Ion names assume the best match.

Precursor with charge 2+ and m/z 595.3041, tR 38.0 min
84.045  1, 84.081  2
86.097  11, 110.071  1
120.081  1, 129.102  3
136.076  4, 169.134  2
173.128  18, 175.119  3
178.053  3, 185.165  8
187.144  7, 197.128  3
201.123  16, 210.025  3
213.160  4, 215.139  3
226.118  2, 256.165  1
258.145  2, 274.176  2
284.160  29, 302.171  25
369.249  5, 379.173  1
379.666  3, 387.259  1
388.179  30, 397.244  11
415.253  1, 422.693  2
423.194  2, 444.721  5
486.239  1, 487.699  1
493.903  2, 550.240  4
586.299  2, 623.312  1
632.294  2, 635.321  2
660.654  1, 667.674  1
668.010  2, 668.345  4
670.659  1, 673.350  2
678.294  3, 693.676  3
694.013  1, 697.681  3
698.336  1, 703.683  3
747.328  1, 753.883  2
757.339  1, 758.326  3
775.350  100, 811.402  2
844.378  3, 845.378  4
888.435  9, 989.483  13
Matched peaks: y1 (175.119); y4 (550.240); y5 (678.294); y6 (775.350); y6++ (388.179); y7 (888.435); y7++ (444.721); y8 (989.483); b2 (201.123); b3 (302.171); b4 (415.253); y6-H2O (757.339); y6-NH3 (758.326); y6-H2O++ (379.173); y6-NH3++ (379.666); y8-H2O++ (486.239); b3-H2O (284.160); b4-H2O (397.244); a2 (173.128); a3 (274.176); a4 (387.259); prec-H2O++ (586.299); int(LT-CO) (187.144); int(LT-H2O) (197.128); int(LT) (215.139); int(PQ) (226.118); imm. Q-NH3 (84.045); imm. L/I (86.097)
Candidates, best first:
- SLTLPQTC(cam)NR	confident
Error: +1.3 ppm
Bonds covered: 6 of 9
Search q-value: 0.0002
Neutral mass: 1188.594 Da
Order taken from the database: S1-L2, T7-N9

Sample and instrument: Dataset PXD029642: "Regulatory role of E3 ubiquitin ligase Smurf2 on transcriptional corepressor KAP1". Sample origin: Homo sapiens. The study asks how the E3 ubiquitin ligase SMURF2 binds, ubiquitinates and regulates the transcriptional corepressor KAP1. FLAG-KAP1 was co-expressed in HEK293T cells with wild-type SMURF2, catalytically inactive SMURF2 (CG) or an empty MYC vector. FLAG-KAP1 complexes were immunoprecipitated and analysed by mass spectrometry to define the KAP1 interactome and its ubiquitination. Sample details: strain: HEK293T; material: cells; genotype: FLAG-KAP1 overexpression. The peptides come from proteins digested with trypsin. Recorded with HCD fragmentation (instrument: Q Exactive).